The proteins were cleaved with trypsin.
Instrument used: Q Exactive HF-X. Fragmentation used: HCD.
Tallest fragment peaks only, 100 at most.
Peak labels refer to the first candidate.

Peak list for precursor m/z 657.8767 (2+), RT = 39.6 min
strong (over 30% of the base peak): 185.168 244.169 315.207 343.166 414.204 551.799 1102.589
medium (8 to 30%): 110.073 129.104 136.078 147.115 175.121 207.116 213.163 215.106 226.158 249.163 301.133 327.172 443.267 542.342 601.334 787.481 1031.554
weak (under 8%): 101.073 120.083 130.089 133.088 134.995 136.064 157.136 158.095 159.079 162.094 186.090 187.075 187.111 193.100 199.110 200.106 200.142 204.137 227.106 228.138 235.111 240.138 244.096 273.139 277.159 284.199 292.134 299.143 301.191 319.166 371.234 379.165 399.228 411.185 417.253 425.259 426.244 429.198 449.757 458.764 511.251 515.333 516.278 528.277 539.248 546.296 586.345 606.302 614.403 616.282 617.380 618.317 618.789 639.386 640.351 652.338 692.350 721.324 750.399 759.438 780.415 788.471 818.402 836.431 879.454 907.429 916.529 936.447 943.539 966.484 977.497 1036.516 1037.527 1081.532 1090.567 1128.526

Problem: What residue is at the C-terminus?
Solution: Arginine, written R.

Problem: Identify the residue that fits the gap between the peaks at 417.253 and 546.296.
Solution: A gap of 129.043 fits glutamate (E), residue mass 129.043.

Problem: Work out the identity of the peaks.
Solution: y1-NH3 at 158.095, y1 at 175.121, a2 at 185.168, b2 at 213.163, b3 at 284.199, a4 at 371.234, b4 at 399.228, y3 at 417.253, y7-H2O^2+ at 449.757, y7^2+ at 458.764, y8^2+ at 516.278, b5 at 528.277, y4 at 546.296, y9^2+ at 551.799, y10^2+ at 601.334, y6 at 787.481, y7 at 916.529, y8 at 1031.554, y9 at 1102.589

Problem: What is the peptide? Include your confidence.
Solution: LVADEKLELER
Posterior probability: 0.99